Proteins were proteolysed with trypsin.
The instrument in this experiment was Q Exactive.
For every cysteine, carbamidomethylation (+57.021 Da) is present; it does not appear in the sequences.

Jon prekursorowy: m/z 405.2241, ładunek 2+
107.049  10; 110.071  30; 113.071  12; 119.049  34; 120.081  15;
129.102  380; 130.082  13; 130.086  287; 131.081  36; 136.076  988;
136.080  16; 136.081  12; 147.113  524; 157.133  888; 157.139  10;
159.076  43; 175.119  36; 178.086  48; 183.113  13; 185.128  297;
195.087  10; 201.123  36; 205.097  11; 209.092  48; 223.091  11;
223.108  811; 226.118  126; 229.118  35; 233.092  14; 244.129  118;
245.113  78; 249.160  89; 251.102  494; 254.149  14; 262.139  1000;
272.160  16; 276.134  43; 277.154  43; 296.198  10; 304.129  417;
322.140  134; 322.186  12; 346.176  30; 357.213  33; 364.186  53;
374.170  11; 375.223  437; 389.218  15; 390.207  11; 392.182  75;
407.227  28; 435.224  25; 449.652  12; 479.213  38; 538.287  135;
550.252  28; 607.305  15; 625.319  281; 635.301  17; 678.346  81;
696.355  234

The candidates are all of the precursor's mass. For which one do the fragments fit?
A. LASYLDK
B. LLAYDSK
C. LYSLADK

A

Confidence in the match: near certain
What each peak is:
147.113,y1
262.139,y2
375.223,y3
538.287,y4
625.319,y5
696.355,y6
185.128,b2
272.160,b3
435.224,b4
129.102,y1-H2O
130.086,y1-NH3
244.129,y2-H2O
245.113,y2-NH3
357.213,y3-H2O
607.305,y5-H2O
678.346,y6-H2O
254.149,b3-H2O
157.133,a2
407.227,a4
131.081,internal AS-CO
159.076,internal AS
201.123,internal LD-CO
223.108,internal SY-CO
229.118,internal LD
233.092,internal SY-H2O
249.160,internal YL-CO
251.102,internal SY
277.154,internal YL
304.129,internal ASY-H2O
322.140,internal ASY
346.176,internal SYL-H2O
364.186,internal SYL
392.182,internal YLD
479.213,internal SYLD
136.076,Y immonium